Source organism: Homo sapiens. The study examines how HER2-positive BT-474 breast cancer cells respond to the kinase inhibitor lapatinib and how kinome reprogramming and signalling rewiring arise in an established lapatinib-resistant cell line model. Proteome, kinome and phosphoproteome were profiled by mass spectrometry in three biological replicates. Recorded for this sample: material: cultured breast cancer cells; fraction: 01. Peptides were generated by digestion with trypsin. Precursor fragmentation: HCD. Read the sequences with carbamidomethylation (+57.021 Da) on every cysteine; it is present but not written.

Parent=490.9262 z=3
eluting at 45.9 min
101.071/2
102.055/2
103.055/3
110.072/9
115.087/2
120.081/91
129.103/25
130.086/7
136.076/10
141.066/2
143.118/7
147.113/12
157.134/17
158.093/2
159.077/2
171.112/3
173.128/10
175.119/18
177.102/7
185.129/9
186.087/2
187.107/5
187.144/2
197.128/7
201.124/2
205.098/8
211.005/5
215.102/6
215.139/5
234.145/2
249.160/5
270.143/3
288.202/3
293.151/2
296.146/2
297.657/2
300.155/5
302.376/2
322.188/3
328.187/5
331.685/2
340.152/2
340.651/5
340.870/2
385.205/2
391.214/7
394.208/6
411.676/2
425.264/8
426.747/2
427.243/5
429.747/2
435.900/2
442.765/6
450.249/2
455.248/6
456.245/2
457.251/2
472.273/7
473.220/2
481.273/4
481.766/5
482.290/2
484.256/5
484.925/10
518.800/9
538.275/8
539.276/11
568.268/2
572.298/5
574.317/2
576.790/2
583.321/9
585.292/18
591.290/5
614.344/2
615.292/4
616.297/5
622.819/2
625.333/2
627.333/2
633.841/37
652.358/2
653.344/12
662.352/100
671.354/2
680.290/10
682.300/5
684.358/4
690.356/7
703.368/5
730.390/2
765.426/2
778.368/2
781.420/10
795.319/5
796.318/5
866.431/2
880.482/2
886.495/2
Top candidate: FGTERVPVCHLR 99%
Modified residues: only the fixed ones; Theoretical neutral mass: 1469.7562 Da; Intensity explained: 57%; Backbone bonds with an ion: 11 of 11; Taxon: Homo sapiens; Precursor neutral mass: 1469.757 Da; Order taken from the database: none
Fragment ions: 662.352 -> y11++; 120.081 -> immonium F; 633.841 -> y10++; 585.292 -> y4+; 175.119 -> y1+; 653.344 -> y11-H2O++; 484.925 -> precursor-H2O+++; 781.420 -> y6+; 110.072 -> immonium H; 583.321 -> y9++; 518.800 -> y8++; 205.098 -> b2+; 425.264 -> y3+; 197.128 -> int. VP; 177.102 -> a2+; 391.214 -> y6++; 690.356 -> b6+; 394.208 -> b7++; 591.290 -> b5+; 684.358 -> y5+; 288.202 -> y2+; 158.093 -> y1-NH3+; 159.077 -> int. GT; 102.055 -> immonium E; 296.146 -> b5++; 385.205 -> b7-H2O++; 625.333 -> y10-NH3++; 293.151 -> y4++; 886.495 -> b8+; 141.066 -> int. GT-H2O; 568.268 -> y4-NH3+; 574.317 -> y9-H2O++; 880.482 -> y7+